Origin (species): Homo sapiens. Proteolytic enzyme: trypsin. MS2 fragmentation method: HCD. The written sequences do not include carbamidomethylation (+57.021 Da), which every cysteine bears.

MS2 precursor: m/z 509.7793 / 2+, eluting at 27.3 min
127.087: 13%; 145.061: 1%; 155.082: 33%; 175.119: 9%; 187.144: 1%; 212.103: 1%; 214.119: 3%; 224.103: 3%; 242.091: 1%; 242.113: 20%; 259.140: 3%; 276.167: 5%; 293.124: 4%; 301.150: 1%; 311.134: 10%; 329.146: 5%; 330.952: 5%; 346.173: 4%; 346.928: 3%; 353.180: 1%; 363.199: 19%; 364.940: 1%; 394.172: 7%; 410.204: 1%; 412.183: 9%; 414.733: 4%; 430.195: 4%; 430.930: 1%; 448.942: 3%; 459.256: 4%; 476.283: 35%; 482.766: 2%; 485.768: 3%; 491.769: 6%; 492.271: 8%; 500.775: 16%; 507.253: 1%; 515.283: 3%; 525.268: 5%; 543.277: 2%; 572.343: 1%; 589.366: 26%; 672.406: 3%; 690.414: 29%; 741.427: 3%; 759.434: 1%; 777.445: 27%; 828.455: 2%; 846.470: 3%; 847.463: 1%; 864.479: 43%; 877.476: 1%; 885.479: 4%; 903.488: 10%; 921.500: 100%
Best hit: PGSSTILSTR 99%
Mods: none
Error: -1.4 ppm
Explained intensity: 87%
Protein match: Primary cilium assembly protein FAM149B1 (FAM149B1, Q96BN6)
Protein positions: 386-395
Precursor neutral mass: 1017.544 Da
Residues whose order the peaks leave open: none
Matched peaks: 127.087 [a2] | 145.061 [GS internal] | 155.082 [b2] | 175.119 [y1] | 214.119 [a3] | 224.103 [b3-H2O] | 242.113 [b3] | 259.140 [y2-NH3] | 276.167 [y2] | 301.150 [a4] | 311.134 [b4-H2O] | 329.146 [b4] | 346.173 [y3-NH3] | 363.199 [y3] | 412.183 [b5-H2O] | 430.195 [b5] | 459.256 [y4-NH3] | 476.283 [y4] | 500.775 [parent-H2O++] | 515.283 [a6] | 525.268 [b6-H2O] | 543.277 [b6] | 572.343 [y5-NH3] | 589.366 [y5] | 672.406 [y6-H2O] | 690.414 [y6] | 759.434 [y7-H2O] | 777.445 [y7] | 846.470 [y8-H2O] | 864.479 [y8] | 903.488 [y9-H2O] | 921.500 [y9]